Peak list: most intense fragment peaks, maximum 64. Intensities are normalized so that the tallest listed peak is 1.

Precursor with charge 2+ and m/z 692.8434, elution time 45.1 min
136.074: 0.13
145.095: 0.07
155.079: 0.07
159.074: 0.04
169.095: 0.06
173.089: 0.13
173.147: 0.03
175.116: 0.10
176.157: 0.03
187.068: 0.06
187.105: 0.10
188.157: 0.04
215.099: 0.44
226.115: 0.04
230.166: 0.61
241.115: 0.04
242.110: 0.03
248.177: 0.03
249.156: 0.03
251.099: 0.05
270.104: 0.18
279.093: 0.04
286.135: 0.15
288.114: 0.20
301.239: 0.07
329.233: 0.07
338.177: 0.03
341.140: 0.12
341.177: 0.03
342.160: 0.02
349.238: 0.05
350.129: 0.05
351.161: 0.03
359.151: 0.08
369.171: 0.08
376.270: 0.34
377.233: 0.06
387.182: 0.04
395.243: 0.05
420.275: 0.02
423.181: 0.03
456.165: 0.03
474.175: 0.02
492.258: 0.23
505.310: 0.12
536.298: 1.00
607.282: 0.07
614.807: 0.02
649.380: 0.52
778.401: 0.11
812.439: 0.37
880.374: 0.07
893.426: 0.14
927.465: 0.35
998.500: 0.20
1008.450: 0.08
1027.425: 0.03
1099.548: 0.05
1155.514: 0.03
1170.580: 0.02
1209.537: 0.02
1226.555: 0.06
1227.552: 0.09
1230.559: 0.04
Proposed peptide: VDATADYIC[+57.0215]K[+229.1629]
Certainty: very high, 99%
Mods: carbamidomethylation on C9 and a TMT 6/10/11-plex tag on K10; Molecular formula: C57[13C]4H98N13[15N]O20S; Share of listed intensity explained: 71%; Bond coverage: 8 of 9; Protein match: ATP-citrate synthase (Acly, Q91V92); Residues: 221-230; Residues the ladder does not order: V1-D2
Ion assignments: 136.074 imm. Y, 145.095 internal AT-CO, 155.079 internal AT-H2O, 159.074 internal DA-CO, 173.089 internal AT, 187.068 internal DA, 187.105 a2, 215.099 b2, 230.166 cleaved tag, 251.099 internal DY-CO, 270.104 internal DAT-H2O, 279.093 internal DY, 286.135 b3, 288.114 internal DAT, 350.129 internal ADY, 359.151 internal DATA, 369.171 b4-H2O, 376.270 y1, 387.182 b4, 536.298 y2, 649.380 y3, 812.439 y4, 927.465 y5, 998.500 y6, 1099.548 y7, 1170.580 y8

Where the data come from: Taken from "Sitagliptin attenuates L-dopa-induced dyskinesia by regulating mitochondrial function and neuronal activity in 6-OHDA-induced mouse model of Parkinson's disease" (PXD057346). This sample is of Mus musculus origin. For digestion, trypsin was used. The fragmentation method was HCD, and the measurements were made on Orbitrap Exploris 240.